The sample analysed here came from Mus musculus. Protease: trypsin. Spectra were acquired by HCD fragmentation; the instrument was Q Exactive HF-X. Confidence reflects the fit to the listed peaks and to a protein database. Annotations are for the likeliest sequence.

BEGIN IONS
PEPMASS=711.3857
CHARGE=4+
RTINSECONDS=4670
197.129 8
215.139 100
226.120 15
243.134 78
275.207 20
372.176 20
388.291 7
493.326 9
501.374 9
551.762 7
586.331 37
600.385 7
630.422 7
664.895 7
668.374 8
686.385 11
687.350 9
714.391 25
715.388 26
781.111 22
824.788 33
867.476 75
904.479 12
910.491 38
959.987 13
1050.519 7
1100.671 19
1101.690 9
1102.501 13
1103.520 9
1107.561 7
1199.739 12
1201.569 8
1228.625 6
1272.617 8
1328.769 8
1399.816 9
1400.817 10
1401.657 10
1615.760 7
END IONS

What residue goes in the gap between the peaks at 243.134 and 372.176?
The peaks are 129.042 apart, matching glutamate (E) with residue mass 129.043.

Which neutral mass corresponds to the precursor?
2841.514 Da, found by subtracting 1.00728 from the m/z and multiplying the difference by 4.

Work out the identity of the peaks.
- 215.139: a2
- 243.134: b2
- 275.207: y2
- 372.176: b3
- 388.291: y3
- 493.326: y8 2+
- 501.374: y4
- 630.422: y5
- 664.895: y11 2+
- 867.476: y22 3+
- 910.491: y23 3+
- 1050.519: b18 2+
- 1100.671: y9
- 1199.739: y10
- 1328.769: y11
- 1399.816: y12
- 1400.817: y12 isotope

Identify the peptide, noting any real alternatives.
LEEMVTRLDQEVAEVDKNIELLKK [99%]